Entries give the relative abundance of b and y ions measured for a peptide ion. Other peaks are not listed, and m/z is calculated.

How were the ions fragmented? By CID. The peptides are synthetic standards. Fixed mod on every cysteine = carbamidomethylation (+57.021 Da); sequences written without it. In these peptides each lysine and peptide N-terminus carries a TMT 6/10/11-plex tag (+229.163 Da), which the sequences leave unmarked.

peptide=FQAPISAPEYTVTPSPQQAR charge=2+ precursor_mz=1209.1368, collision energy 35
```
mz:377.239 int:11 label:b1
mz:505.297 int:46 label:b2
mz:576.334 int:50 label:b3
mz:599.326 int:7 label:y5
mz:673.387 int:8 label:b4
mz:686.358 int:2 label:y6
mz:783.411 int:43 label:y7
mz:786.471 int:23 label:b5
mz:872.947 int:1 label:y16^2
mz:873.503 int:31 label:b6
mz:884.458 int:31 label:y8
mz:944.540 int:43 label:b7
mz:983.527 int:10 label:y9
mz:1041.593 int:2 label:b8
mz:1084.575 int:15 label:y10
mz:1170.636 int:11 label:b9
mz:1247.638 int:21 label:y11
mz:1333.699 int:8 label:b10
mz:1376.680 int:3 label:y12
mz:1434.747 int:7 label:b11
mz:1473.733 int:100 label:y13
mz:1533.815 int:12 label:b12
mz:1544.770 int:22 label:y14
mz:1631.802 int:30 label:y15
mz:1634.863 int:19 label:b13
mz:1744.886 int:4 label:y16
mz:1818.948 int:4 label:b15
mz:1841.939 int:66 label:y17
mz:1912.976 int:16 label:y18
```

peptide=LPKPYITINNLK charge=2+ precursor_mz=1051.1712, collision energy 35
```
mz:343.254 int:8 label:b1
mz:376.276 int:5 label:y1
mz:489.360 int:3 label:y2
mz:585.886 int:1 label:b6^2
mz:603.403 int:3 label:y3
mz:717.446 int:8 label:y4
mz:797.565 int:22 label:b3
mz:806.995 int:6 label:b10^2
mz:830.530 int:3 label:y5
mz:831.521 int:2 label:y10^2
mz:863.537 int:4 label:b11^2
mz:880.048 int:100 label:y11^2
mz:894.618 int:1 label:b4
mz:931.577 int:12 label:y6
mz:1044.661 int:1 label:y7
mz:1057.681 int:3 label:b5
mz:1170.765 int:7 label:b6
mz:1271.813 int:4 label:b7
mz:1304.778 int:40 label:y9
mz:1384.897 int:5 label:b8
mz:1498.940 int:2 label:b9
mz:1612.983 int:3 label:b10
mz:1726.067 int:6 label:b11
mz:1759.088 int:33 label:y11
```

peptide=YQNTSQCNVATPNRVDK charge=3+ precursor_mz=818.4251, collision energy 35
```
mz:373.740 int:3 label:y4^2
mz:376.276 int:44 label:y1
mz:393.234 int:9 label:b1
mz:479.288 int:10 label:y6^2
mz:491.303 int:6 label:y2
mz:521.292 int:15 label:b2
mz:529.811 int:7 label:y7^2
mz:565.330 int:7 label:y8^2
mz:590.371 int:4 label:y3
mz:614.864 int:3 label:y9^2
mz:635.335 int:10 label:b3
mz:671.886 int:3 label:y10^2
mz:736.383 int:9 label:b4
mz:751.901 int:5 label:y11^2
mz:823.415 int:4 label:b5
mz:859.446 int:9 label:y13^2
mz:860.515 int:4 label:y5
mz:909.970 int:6 label:y14^2
mz:932.452 int:3 label:b14^2
mz:951.473 int:10 label:b6
mz:957.568 int:11 label:y6
mz:966.992 int:19 label:y15^2
mz:981.986 int:3 label:b15^2
mz:1031.021 int:37 label:y16^2
mz:1039.500 int:100 label:b16^2
mz:1058.616 int:5 label:y7
mz:1111.504 int:5 label:b7
mz:1129.653 int:7 label:y8
mz:1225.547 int:4 label:b8
mz:1324.615 int:4 label:b9
mz:1342.764 int:2 label:y10
mz:1395.652 int:6 label:b10
mz:1496.700 int:5 label:b11
```

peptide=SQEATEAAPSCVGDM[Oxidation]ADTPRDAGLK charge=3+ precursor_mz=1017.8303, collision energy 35
```
mz:376.276 int:7 label:y1
mz:493.303 int:14 label:y7^2
mz:543.827 int:100 label:y8^2
mz:546.381 int:7 label:y3
mz:574.303 int:14 label:b3
mz:617.418 int:29 label:y4
mz:645.341 int:7 label:b4
mz:710.377 int:50 label:y11^2
mz:746.388 int:14 label:b5
mz:875.431 int:36 label:b6
mz:946.468 int:50 label:b7
mz:969.467 int:7 label:y16^2
mz:985.599 int:71 label:y7
mz:1053.511 int:14 label:y18^2
mz:1086.647 int:14 label:y8
mz:1089.030 int:21 label:y19^2
mz:1204.075 int:7 label:y21^2
mz:1218.036 int:21 label:b21^2
mz:1239.594 int:14 label:y22^2
mz:1338.608 int:7 label:b24^2
mz:1632.737 int:36 label:b14
mz:1965.837 int:21 label:b17
```

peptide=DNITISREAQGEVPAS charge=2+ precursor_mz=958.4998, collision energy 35
```
mz:274.140 int:1 label:y3
mz:345.197 int:4 label:b1
mz:373.208 int:1 label:y4
mz:459.240 int:3 label:b2
mz:572.324 int:3 label:b3
mz:579.819 int:1 label:b8^2
mz:673.372 int:3 label:b4
mz:679.367 int:4 label:b10^2
mz:687.331 int:1 label:y7
mz:707.878 int:7 label:b11^2
mz:729.383 int:2 label:y14^2
mz:758.368 int:13 label:y8
mz:772.399 int:100 label:b12^2
mz:786.456 int:5 label:b5
mz:821.934 int:67 label:b13^2
mz:870.460 int:11 label:b14^2
mz:873.488 int:1 label:b6
mz:905.978 int:36 label:b15^2
mz:1029.589 int:2 label:b7
mz:1043.512 int:1 label:y10
mz:1130.544 int:6 label:y11
mz:1158.632 int:2 label:b8
mz:1229.669 int:3 label:b9
mz:1243.628 int:3 label:y12
mz:1344.675 int:7 label:y13
mz:1357.727 int:3 label:b10
mz:1457.759 int:2 label:y14
mz:1543.791 int:8 label:b12
mz:1571.802 int:5 label:y15
mz:1642.860 int:16 label:b13
```

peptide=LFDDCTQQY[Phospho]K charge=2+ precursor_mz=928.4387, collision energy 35
```
mz:343.254 int:8 label:b1
mz:376.276 int:11 label:y1
mz:490.323 int:9 label:b2
mz:605.350 int:51 label:b3
mz:619.305 int:7 label:y2
mz:683.781 int:1 label:y8^2
mz:720.377 int:56 label:b4
mz:757.315 int:2 label:y9^2
mz:875.423 int:4 label:y4
mz:880.407 int:100 label:b5
mz:976.470 int:6 label:y5
mz:981.455 int:5 label:b6
mz:1109.513 int:9 label:b7
mz:1136.501 int:14 label:y6
mz:1237.572 int:6 label:b8
mz:1251.528 int:42 label:y7
mz:1366.555 int:6 label:y8
mz:1480.602 int:5 label:b9
mz:1513.623 int:9 label:y9
```

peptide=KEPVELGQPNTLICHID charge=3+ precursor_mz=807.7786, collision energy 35
```
mz:358.739 int:8 label:b2^2
mz:384.188 int:8 label:y3
mz:407.265 int:4 label:b3^2
mz:456.800 int:6 label:b4^2
mz:521.321 int:18 label:b5^2
mz:541.769 int:4 label:y9^2
mz:544.218 int:18 label:y4
mz:577.863 int:13 label:b6^2
mz:587.428 int:3 label:b1
mz:606.374 int:14 label:b7^2
mz:657.302 int:9 label:y5
mz:670.403 int:100 label:b8^2
mz:690.851 int:1 label:y12^2
mz:716.471 int:51 label:b2
mz:718.929 int:3 label:b9^2
mz:755.372 int:3 label:y13^2
mz:770.387 int:6 label:y6
mz:775.951 int:16 label:b10^2
mz:826.475 int:19 label:b11^2
mz:853.433 int:1 label:y15^2
mz:871.434 int:3 label:y7
mz:883.017 int:61 label:b12^2
mz:912.592 int:5 label:b4
mz:939.559 int:87 label:b13^2
mz:985.477 int:1 label:y8
mz:1019.574 int:63 label:b14^2
mz:1041.635 int:5 label:b5
mz:1082.530 int:29 label:y9
mz:1088.103 int:5 label:b15^2
mz:1154.719 int:4 label:b6
mz:1211.740 int:6 label:b7
mz:1267.610 int:4 label:y11
mz:1339.799 int:20 label:b8
mz:1380.694 int:3 label:y12
mz:1509.737 int:1 label:y13
mz:1705.858 int:1 label:y15
```

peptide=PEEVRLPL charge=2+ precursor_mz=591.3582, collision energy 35
```
mz:229.155 int:20 label:y2
mz:342.239 int:4 label:y3
mz:420.742 int:100 label:b5^2
mz:428.250 int:4 label:y7^2
mz:456.266 int:33 label:b2
mz:477.285 int:25 label:b6^2
mz:498.340 int:4 label:y4
mz:525.811 int:35 label:b7^2
mz:585.308 int:41 label:b3
mz:597.408 int:51 label:y5
mz:684.377 int:13 label:b4
mz:726.451 int:18 label:y6
mz:840.478 int:6 label:b5
mz:855.493 int:4 label:y7
mz:953.562 int:14 label:b6
```

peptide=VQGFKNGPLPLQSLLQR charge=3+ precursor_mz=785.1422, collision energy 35
```
mz:303.178 int:3 label:y2
mz:329.239 int:16 label:b1
mz:416.262 int:4 label:y3
mz:457.297 int:18 label:b2
mz:477.790 int:3 label:y8^2
mz:509.826 int:21 label:b5^2
mz:514.319 int:4 label:b3
mz:529.346 int:4 label:y4
mz:566.848 int:33 label:b6^2
mz:582.859 int:4 label:y10^2
mz:595.358 int:36 label:b7^2
mz:611.369 int:1 label:y11^2
mz:616.378 int:13 label:y5
mz:643.885 int:13 label:b8^2
mz:661.387 int:7 label:b4
mz:700.427 int:100 label:b9^2
mz:744.436 int:15 label:y6
mz:748.953 int:13 label:b10^2
mz:805.495 int:22 label:b11^2
mz:847.020 int:16 label:y13^2
mz:857.520 int:6 label:y7
mz:869.524 int:30 label:b12^2
mz:913.040 int:18 label:b13^2
mz:920.554 int:7 label:y14^2
mz:949.065 int:27 label:y15^2
mz:954.573 int:85 label:y8
mz:969.582 int:25 label:b14^2
mz:1013.094 int:70 label:y16^2
mz:1018.645 int:4 label:b5
mz:1026.125 int:22 label:b15^2
mz:1067.657 int:7 label:y9
mz:1090.154 int:37 label:b16^2
mz:1132.688 int:4 label:b6
mz:1164.710 int:18 label:y10
mz:1189.709 int:3 label:b7
mz:1221.731 int:19 label:y11
mz:1335.774 int:10 label:y12
mz:1399.846 int:7 label:b9
```